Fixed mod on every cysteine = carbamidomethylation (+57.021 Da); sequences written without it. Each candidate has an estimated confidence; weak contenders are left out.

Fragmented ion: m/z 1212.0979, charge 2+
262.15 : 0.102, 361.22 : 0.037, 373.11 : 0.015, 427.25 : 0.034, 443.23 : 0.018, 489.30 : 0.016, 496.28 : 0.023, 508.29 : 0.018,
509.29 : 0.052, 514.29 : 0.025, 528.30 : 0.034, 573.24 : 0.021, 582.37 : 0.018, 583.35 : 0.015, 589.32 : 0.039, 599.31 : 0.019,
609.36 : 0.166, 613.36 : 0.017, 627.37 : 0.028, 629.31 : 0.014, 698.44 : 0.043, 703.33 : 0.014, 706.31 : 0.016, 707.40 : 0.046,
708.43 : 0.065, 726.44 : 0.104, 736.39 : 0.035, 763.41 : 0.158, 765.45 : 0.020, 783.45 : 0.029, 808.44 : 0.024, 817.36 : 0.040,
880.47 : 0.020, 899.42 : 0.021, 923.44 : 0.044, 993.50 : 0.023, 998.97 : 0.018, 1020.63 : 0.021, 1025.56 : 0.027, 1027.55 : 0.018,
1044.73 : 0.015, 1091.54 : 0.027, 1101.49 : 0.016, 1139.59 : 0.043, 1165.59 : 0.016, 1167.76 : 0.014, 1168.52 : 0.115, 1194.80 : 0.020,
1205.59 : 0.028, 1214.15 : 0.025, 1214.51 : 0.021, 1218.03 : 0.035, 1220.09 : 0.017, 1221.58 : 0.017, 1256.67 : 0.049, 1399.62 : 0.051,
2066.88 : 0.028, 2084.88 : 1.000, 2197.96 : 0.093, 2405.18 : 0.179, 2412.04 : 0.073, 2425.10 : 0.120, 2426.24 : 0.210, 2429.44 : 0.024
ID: EIIATVVGNQMVNMCGPTFVSR 0.99
Modifications: only the fixed ones; Molecular formula: C103H171N29O32S3; Calculated mass: 2422.1807 Da; Backbone bonds with an ion: 12 of 21; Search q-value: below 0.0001; Protein: NAD-specific glutamate dehydrogenase GdhZ (gdhZ, A0A0H3C571); Taxon: Caulobacter vibrioides; Measured neutral mass: 2422.181 Da; Order not shown by the fragments: E1-A4, N9-Q10, M11-V12, N13-M14, G16-T18, S21-R22
Ion assignments: 609.36: b6-H2O, 763.41: y7, 1168.52: y10, 726.44: b7, 262.15: y2, 708.43: b7-H2O, 923.44: y8, 1139.59: b11-NH3, 361.22: y3, 427.25: b4, 528.30: b5, 783.45: b8, 627.37: b6, 1025.56: b10, 765.45: b8-H2O, 880.47: b9-NH3, 508.29: y4, 998.97: y18 2+

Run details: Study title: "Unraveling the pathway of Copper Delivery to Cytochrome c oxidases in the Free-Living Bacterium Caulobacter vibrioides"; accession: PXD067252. organism=Caulobacter vibrioides NA1000. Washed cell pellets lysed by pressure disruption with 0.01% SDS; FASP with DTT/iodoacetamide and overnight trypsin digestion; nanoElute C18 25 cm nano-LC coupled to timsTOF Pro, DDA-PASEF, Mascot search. Recorded for this sample: strain: NA1000; material: whole cells. Digested with trypsin. Spectra from timsTOF Pro.